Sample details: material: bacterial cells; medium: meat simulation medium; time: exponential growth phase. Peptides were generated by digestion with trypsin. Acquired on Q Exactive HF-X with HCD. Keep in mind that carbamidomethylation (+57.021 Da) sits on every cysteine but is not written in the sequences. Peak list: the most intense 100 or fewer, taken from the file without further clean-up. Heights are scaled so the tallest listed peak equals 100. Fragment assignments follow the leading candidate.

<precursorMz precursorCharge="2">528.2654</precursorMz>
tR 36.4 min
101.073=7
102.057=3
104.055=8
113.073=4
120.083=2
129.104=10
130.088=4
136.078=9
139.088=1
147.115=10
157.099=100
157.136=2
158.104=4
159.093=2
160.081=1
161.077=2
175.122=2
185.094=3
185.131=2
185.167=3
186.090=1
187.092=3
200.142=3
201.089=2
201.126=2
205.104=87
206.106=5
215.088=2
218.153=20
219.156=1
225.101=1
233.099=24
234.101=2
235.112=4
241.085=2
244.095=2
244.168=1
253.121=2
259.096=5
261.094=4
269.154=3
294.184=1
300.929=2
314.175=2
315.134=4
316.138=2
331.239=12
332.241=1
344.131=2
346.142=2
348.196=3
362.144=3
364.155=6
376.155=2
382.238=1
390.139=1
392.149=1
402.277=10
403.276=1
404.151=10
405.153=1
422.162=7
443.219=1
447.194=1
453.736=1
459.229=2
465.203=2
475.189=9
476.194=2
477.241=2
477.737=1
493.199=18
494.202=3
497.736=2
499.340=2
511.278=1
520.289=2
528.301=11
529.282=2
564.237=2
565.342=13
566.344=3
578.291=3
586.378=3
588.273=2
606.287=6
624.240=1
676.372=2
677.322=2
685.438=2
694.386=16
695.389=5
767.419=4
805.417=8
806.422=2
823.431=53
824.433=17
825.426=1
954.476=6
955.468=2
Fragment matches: 147.115 y1, 218.153 y2, 331.239 y3, 402.277 y4, 565.342 y5, 694.386 y6, 823.431 y7, 954.476 y8, 233.099 b2, 362.144 b3, 129.104 y1-H2O, 130.088 y1-NH3, 200.142 y2-H2O, 201.126 y2-NH3, 676.372 y6-H2O, 805.417 y7-H2O, 215.088 b2-H2O, 344.131 b3-H2O, 205.104 a2, 157.136 int(AI-CO), 185.131 int(AI), 235.112 int(YA), 241.085 int(EE-H2O), 259.096 int(EE), 261.094 int(ME), 346.142 int(EYA-H2O), 348.196 int(YAI), 364.155 int(EYA), 390.139 int(MEE), 404.151 int(EEY-H2O), 422.162 int(EEY), 477.241 int(EYAI), 493.199 int(EEYA), 102.057 Imm-E, 104.055 Imm-M, 136.078 Imm-Y, 206.106 a2 13C, 219.156 y2 13C, 234.101 b2 13C, 332.241 y3 13C, 403.276 y4 13C, 405.153 int(EEY-H2O) 13C, 494.202 int(EEYA) 13C, 566.344 y5 13C, 695.389 y6 13C, 806.422 y7-H2O 13C, 824.433 y7 13C
Putative peptide: TMEEYAIAK [high, 99%]
PTMs: none; Mass error: +14.9 ppm; Bonds covered: 8 of 8; Protein match: UDP-N-acetylmuramoyl-L-alanyl-D-glutamate--2,6-diaminopimelate ligase (murE, A0A1D2LWG4); Observed mass: 1054.516 Da; Order not shown by the fragments: none